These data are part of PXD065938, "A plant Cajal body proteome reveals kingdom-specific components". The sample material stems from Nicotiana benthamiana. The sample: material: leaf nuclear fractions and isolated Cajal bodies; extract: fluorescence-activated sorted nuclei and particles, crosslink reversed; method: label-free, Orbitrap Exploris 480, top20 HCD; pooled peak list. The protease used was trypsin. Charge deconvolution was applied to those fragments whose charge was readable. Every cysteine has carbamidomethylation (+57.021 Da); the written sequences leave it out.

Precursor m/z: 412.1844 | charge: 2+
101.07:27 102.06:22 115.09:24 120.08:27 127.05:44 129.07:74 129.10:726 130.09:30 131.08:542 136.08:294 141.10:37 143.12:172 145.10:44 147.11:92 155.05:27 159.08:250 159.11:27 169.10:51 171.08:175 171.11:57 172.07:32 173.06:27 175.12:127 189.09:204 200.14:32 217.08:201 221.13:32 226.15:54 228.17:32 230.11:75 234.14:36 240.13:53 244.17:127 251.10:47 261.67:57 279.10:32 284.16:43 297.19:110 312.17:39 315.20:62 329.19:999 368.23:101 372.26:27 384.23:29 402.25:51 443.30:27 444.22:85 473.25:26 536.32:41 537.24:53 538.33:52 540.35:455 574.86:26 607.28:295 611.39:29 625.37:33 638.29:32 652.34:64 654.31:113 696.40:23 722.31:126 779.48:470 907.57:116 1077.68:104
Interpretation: TDYDPGR
Probability correct: 0.99
Other possibilities: -
Mods: none; Formula: C34H50N10O14; Theoretical neutral mass: 822.3508 Da; Share of listed intensity explained: 31%; Cleavages seen: 5 of 6; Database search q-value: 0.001; Order taken from the database: P5-G6
Annotated peaks: 175.12 y1, 329.19 y3, 444.22 y4, 607.28 y5, 722.31 y6, 217.08 b2, 312.17 y3-NH3, 189.09 a2, 136.08 imm(Y)